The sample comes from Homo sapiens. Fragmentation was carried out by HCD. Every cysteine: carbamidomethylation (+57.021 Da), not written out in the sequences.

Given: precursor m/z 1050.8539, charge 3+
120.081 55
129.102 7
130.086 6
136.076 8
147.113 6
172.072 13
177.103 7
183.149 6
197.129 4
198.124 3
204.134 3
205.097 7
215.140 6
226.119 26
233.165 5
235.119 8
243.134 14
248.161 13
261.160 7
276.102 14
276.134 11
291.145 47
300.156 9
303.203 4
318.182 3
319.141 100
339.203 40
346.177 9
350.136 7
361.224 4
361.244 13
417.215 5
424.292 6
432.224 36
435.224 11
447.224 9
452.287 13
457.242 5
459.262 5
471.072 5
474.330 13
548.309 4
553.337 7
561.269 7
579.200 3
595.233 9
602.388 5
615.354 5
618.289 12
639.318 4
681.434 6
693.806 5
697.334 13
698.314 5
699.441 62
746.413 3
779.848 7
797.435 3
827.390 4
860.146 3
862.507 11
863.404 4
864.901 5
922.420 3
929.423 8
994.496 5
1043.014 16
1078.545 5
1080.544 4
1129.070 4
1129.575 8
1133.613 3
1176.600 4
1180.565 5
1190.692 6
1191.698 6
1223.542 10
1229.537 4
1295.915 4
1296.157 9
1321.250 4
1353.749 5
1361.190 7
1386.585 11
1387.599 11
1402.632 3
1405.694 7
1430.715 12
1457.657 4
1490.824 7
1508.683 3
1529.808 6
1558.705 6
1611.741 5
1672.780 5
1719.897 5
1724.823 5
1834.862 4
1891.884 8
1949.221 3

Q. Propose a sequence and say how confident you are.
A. (+43.01)-AGFLEGYLTAPHMNDHYTNLYPQLITK
Chance of being right: 99%

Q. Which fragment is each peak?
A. 120.081: imm F | 129.102: y1-H2O | 130.086: y1-NH3 | 136.076: imm Y | 147.113: y1 | 172.072: b2 | 177.103: GF-CO internal | 197.129: LT-H2O internal | 198.124: PQ-CO internal | 205.097: GF internal | 215.140: LT internal | 226.119: PQ internal | 233.165: FL-CO internal | 235.119: PH internal | 243.134: LE internal | 248.161: y2 | 261.160: FL internal | 291.145: a3 | 300.156: LEG internal | 318.182: GFL internal | 319.141: b3 | 339.203: PQL internal | 350.136: EGY internal | 361.244: y3 | 432.224: b4 | 435.224: GYLT internal | 447.224: GFLE internal | 452.287: PQLI internal | 474.330: y4 | 553.337: PQLIT internal | 561.269: b5 | 595.233: PHMND internal | 602.388: y5 | 618.289: b6 | 681.434: y6-H2O | 699.441: y6 | 862.507: y7 | 994.496: y16++ | 1043.014: y17++ | 1078.545: y18++ | 1129.070: y19++ | 1129.575: y19++ isotope | 1176.600: y20-H2O++ | 1190.692: y10 | 1191.698: y10 isotope | 1353.749: y11 | 1490.824: y12 | 1719.897: y14